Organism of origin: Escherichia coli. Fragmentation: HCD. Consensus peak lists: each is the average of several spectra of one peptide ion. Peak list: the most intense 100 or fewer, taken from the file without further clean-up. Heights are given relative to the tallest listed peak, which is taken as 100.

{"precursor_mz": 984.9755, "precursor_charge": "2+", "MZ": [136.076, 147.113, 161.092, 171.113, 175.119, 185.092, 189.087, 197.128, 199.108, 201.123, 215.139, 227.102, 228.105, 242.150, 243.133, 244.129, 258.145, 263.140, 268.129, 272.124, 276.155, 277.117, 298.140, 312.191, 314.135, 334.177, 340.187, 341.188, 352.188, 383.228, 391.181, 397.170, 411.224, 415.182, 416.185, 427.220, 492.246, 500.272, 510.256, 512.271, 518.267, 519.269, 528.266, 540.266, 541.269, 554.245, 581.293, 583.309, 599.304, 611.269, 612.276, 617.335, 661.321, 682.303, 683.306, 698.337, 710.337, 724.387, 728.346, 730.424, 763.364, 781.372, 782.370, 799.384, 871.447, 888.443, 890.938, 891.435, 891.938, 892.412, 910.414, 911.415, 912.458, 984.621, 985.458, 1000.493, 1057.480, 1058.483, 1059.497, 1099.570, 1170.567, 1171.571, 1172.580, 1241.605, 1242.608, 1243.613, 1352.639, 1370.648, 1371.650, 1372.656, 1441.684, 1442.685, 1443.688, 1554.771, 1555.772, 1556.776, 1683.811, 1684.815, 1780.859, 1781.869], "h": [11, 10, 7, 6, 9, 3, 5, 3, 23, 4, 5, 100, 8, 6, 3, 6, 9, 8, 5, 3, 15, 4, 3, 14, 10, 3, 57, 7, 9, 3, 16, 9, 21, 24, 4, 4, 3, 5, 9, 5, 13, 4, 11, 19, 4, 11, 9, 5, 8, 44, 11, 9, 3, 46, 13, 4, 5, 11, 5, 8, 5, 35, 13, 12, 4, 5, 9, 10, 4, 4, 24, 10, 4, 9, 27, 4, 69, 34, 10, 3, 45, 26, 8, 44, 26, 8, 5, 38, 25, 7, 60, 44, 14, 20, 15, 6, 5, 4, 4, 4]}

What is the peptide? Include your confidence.
TSPEIAEAIFEVAGYDEK
Match confidence: 99%

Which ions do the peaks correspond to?
136.076 [Imm-Y]; 147.113 [y1]; 161.092 [a2]; 171.113 [internal VA]; 185.092 [internal SP]; 189.087 [b2]; 199.108 [internal PE-CO]; 215.139 [internal EI-CO]; 227.102 [internal PE]; 228.105 [internal PE isotope]; 243.133 [internal EI]; 258.145 [a3]; 268.129 [b3-H2O]; 272.124 [internal AEA]; 276.155 [y2]; 277.117 [internal FE]; 314.135 [internal SPE]; 340.187 [internal PEI]; 341.188 [internal PEI isotope]; 391.181 [y3]; 397.170 [b4-H2O]; 411.224 [internal PEIA]; 415.182 [b4]; 416.185 [b4 isotope]; 427.220 [internal SPEI]; 500.272 [a5]; 510.256 [b5-H2O]; 528.266 [b5]; 540.266 [internal PEIAE]; 541.269 [internal PEIAE isotope]; 554.245 [y4]; 581.293 [b6-H2O]; 599.304 [b6]; 611.269 [y5]; 612.276 [y5 isotope]; 682.303 [y6]; 683.306 [y6 isotope]; 710.337 [b7-H2O]; 728.346 [b7]; 763.364 [y7-H2O]; 781.372 [y7]; 782.370 [y7 isotope]; 799.384 [b8]; 890.938 [y16^2+]; 891.435 [y16^2+ isotope]; 891.938 [y16^2+ 2nd isotope]; 892.412 [y8-H2O]; 910.414 [y8]; 911.415 [y8 isotope]; 912.458 [b9]; 1057.480 [y9]; 1058.483 [y9 isotope]; 1059.497 [y9 2nd isotope]; 1170.567 [y10]; 1171.571 [y10 isotope]; 1172.580 [y10 2nd isotope]; 1241.605 [y11]; 1242.608 [y11 isotope]; 1243.613 [y11 2nd isotope]; 1352.639 [y12-H2O]; 1370.648 [y12]; 1371.650 [y12 isotope]; 1372.656 [y12 2nd isotope]; 1441.684 [y13]; 1442.685 [y13 isotope]; 1443.688 [y13 2nd isotope]; 1554.771 [y14]; 1555.772 [y14 isotope]; 1556.776 [y14 2nd isotope]; 1683.811 [y15]; 1684.815 [y15 isotope]; 1780.859 [y16]; 1781.869 [y16 isotope]

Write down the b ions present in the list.
b2, b4, b5, b6, b7, b8 and b9.

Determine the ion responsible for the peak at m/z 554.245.
The m/z 554.245 peak is y4, meaning the last 4 residues (YDEK), charge 1+.

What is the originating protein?
Uncharacterized protein YccJ (yccJ, P0AB14), residues 20 to 37.

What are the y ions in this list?
y1, y2, y3, y4, y5, y6, y7, y8, y9, y10, y11, y12, y13, y14, y15 and y16.